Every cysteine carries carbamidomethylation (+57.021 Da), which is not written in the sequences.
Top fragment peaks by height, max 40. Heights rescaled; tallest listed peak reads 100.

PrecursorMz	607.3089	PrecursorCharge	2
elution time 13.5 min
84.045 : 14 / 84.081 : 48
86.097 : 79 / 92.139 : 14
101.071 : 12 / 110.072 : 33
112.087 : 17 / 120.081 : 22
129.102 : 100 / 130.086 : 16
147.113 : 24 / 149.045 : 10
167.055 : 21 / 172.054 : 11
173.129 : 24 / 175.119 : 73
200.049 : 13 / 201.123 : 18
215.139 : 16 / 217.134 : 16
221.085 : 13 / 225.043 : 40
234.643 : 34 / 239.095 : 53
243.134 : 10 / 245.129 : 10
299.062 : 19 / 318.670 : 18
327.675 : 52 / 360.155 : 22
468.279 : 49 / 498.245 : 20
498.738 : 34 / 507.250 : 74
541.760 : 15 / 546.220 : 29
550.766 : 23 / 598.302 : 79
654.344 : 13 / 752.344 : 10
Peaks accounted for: 86.097 [Imm-L/I]; 110.072 [Imm-H]; 112.087 [Imm-R-NH3]; 120.081 [Imm-F]; 173.129 [a2+]; 175.119 [y1+]; 201.123 [b2+]; 217.134 [internal PF-CO]; 245.129 [internal PF]; 318.670 [y5-H2O++]; 327.675 [y5++]; 360.155 [internal PFD]; 468.279 [y3+]; 498.245 [y8-H2O++]; 498.738 [y8-NH3++]; 507.250 [y8++]; 541.760 [y9-H2O++]; 546.220 [internal PFDAD]; 550.766 [y9++]; 598.302 [p-H2O++]; 654.344 [y5+]; 752.344 [y6-NH3+]
What it could be: {"LSPFDADHRR": "secure, 98%"}
Elemental formula: C52H80N18O16; Calculated mass: 1212.6000 Da; Cleavages seen: 5 of 9; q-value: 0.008; Precursor neutral mass: 1212.603 Da

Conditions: Conditions of this sample: organism: SEM1b microbial consortium (Ruminiclostridium thermocellum, Coprothermobacter proteolyticus, Methanothermobacter thermautotrophicus and others); material: cells from culture; medium: spruce cellulose medium; time: 38 h. Proteolysis was carried out with trypsin. Instrument and fragmentation method: Q Exactive, HCD.